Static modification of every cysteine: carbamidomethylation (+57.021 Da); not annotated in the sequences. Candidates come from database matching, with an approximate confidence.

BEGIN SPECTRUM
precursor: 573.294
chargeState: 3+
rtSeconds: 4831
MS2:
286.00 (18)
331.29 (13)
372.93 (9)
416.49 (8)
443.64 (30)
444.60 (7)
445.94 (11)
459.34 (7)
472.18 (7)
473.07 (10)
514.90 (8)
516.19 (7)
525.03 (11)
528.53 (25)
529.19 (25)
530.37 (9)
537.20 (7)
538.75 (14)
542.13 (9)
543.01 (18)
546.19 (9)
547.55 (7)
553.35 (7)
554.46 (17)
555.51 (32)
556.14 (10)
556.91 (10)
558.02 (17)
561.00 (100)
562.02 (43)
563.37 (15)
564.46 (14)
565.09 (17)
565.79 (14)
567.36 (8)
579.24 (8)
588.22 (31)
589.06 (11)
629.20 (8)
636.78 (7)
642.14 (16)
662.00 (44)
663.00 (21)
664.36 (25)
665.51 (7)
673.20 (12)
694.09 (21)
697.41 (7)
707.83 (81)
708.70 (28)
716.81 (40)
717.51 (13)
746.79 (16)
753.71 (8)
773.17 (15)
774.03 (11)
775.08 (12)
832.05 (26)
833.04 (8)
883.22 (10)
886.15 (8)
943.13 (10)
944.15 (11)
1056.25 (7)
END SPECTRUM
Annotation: y4 = 445.94, y5 +D = 561.00, y6 +T = 662.00, y7 +L = 775.08, y8 +G = 832.05, y8^2 = 416.49, y9^2 +L = 473.07, y10^2 +M = 538.75, y11^2 +V = 588.22, y13^2 +GL = 673.20, y14^2 +S = 716.81, b3 +DGL = 286.00, b4 +S = 372.93, b6 +GL = 543.01, b7 +V = 642.14, b9 +ML = 886.15, b9^2 = 443.64, b10^2 +G = 472.18, b11 +L = 1056.25, b11^2 = 528.53, b13^2 +TD = 636.78, b14^2 +D = 694.09, y14-18^2 = 707.83, b6-18 = 525.03, b12^2 or y11-18^2 = 579.24, b8 or y15^2 = 773.17, precursor-18^3 = 567.36, y5 13C = 562.02, y6 13C = 663.00, y8 13C = 833.04
Hits:
  DGLSGLVMLGLTDDPSK (secure)
Mods: none | Calculated mass: 1716.8604 Da | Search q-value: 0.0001 | Neutral mass: 1716.860 Da | Order not shown by the fragments: D1-L3, G5-L6, P15-K17

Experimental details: The peptides come from proteins digested with trypsin. Frag. method: CID. MS2 resolution: low (0.5 m/z tolerance).